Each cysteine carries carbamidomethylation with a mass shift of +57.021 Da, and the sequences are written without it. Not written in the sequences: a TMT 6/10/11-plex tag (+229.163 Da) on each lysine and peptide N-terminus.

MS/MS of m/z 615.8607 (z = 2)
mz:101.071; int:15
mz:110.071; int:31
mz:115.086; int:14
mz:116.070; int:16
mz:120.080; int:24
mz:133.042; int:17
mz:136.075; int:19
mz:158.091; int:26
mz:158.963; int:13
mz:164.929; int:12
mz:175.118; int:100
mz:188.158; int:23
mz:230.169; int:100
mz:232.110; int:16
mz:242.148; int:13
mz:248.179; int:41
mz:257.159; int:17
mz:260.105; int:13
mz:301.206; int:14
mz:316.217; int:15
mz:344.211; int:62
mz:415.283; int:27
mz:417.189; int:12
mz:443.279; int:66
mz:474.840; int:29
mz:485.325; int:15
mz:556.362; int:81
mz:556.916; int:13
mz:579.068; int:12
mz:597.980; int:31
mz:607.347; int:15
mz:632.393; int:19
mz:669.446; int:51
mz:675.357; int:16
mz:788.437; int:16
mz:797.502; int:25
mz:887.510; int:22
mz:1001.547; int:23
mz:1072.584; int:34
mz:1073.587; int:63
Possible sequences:
- NVILQCVR 99%
Monoisotopic mass: 1229.7117 Da
Precursor error: -4.0 ppm
Backbone bonds with an ion: 6 of 7
Protein's organism: Mus musculus
Residues the ladder does not order: C6-V7
Fragment ions: 175.12 y1 | 675.36 y5 | 788.44 y6 | 887.51 y7 | 344.21 b1 | 443.28 b2 | 556.36 b3 | 669.45 b4 | 797.50 b5 | 158.09 y1-NH3 | 257.16 y2-NH3 | 417.19 y3-NH3 | 316.22 a1 | 415.28 a2 | 607.35 precursor-NH3^2+ | 232.11 int CV-CO | 242.15 int LQ | 260.11 int CV | 101.07 immonium Q | 133.04 immonium C(cam) | 230.17 cleaved tag

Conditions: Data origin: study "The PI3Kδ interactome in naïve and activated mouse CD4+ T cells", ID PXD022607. Species sampled: Mus musculus. Protein cleavage by trypsin. The fragmentation method was HCD, and the measurements were made on Q Exactive Plus.